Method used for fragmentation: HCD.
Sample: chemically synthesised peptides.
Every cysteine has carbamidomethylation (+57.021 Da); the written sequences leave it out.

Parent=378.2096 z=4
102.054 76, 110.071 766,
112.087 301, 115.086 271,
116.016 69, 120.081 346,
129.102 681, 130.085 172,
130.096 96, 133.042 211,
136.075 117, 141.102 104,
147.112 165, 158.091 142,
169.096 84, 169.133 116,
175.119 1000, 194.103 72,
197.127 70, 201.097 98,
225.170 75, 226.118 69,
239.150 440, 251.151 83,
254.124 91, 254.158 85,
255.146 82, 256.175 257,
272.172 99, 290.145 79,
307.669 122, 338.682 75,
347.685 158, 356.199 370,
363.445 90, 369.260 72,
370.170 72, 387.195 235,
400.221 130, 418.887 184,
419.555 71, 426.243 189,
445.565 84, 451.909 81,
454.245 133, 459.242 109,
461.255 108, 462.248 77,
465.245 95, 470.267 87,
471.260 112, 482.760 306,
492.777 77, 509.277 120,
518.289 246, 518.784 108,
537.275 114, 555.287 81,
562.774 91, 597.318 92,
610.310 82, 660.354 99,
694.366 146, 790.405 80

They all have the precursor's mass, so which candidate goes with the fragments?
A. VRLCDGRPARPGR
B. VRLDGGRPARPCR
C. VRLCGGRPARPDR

Best fit: C
For the b and y ions, the match counts are 4 for A, 5 for B and 10 for C.

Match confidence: 99%
Interpreted peaks:
- 112.09: immonium R-NH3
- 120.08: b2-NH3(2+)
- 133.04: immonium C(cam)
- 141.10: int. PA-CO
- 158.09: y1-NH3
- 169.10: int. PA
- 175.12: y1
- 194.10: y3(2+)
- 239.15: b2-NH3
- 256.18: b2
- 290.15: y2
- 307.67: y5(2+)
- 347.69: y6-NH3(2+)
- 356.20: y6(2+)
- 369.26: b3
- 370.17: y3-NH3
- 387.20: y3
- 400.22: b7(2+)
- 418.89: y11(3+)
- 454.25: y8-NH3(2+)
- 482.76: y9-NH3(2+)
- 537.28: int. PARPD
- 562.77: y10-NH3(2+)
- 694.37: y6-NH3